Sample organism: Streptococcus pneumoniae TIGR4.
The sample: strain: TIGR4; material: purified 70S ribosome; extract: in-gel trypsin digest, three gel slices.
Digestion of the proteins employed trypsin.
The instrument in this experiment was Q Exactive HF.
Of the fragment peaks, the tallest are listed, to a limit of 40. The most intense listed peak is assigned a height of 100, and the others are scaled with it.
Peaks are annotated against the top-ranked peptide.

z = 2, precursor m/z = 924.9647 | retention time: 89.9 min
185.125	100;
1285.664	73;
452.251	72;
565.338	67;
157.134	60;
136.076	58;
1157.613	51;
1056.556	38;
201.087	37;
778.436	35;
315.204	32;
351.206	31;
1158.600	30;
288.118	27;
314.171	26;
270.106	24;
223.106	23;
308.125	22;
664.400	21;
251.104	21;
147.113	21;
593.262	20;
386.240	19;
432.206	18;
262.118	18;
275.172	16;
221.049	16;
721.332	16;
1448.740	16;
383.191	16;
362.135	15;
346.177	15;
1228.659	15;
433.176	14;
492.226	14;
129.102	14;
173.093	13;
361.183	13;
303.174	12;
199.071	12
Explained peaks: {"147.113": "y1+", "351.206": "y3+", "452.251": "y4+", "565.338": "y5+", "664.400": "y6+", "778.436": "y7+", "1056.556": "y9+", "1157.613": "y10+", "1228.659": "y11+", "1285.664": "y12+", "1448.740": "y13+", "185.125": "b2+", "314.171": "b3+", "129.102": "y1-H2O+", "383.191": "b4-H2O+", "157.134": "a2+", "173.093": "int(AT)", "201.087": "int(AE)", "223.106": "int(SY-CO)", "251.104": "int(SY)", "262.118": "int(FN)", "288.118": "int(AES)", "308.125": "int(SYG)", "492.226": "int(MFNV)", "136.076": "immonium Y"}
Best match: IAESYGATMFNVLTGFK (confident)
PTMs: none
Calculated mass: 1847.9128 Da
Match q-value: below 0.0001
Protein: Phosphoglucomutase (pgm, A0A0H2UQR8)
Protein positions: 365-381
Organism: Streptococcus pneumoniae
Neutral mass: 1847.915 Da